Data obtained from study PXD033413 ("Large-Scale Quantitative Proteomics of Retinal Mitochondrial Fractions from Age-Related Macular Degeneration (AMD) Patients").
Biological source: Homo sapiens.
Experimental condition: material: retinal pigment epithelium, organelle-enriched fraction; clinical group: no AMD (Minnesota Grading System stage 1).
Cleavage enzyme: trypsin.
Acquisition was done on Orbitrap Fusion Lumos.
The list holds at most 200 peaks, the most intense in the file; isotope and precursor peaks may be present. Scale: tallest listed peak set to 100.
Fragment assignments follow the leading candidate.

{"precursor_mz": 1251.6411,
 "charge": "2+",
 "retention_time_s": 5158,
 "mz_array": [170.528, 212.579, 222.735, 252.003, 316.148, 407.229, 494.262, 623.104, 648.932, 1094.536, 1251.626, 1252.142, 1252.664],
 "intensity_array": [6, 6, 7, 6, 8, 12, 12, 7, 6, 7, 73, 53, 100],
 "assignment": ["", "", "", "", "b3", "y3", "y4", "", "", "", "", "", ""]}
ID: TVDLLAGLGAERPETANTAQSPYK
ID confidence: 0.60
Lower-ranked matches: none
Neutral mass: 2501.268 Da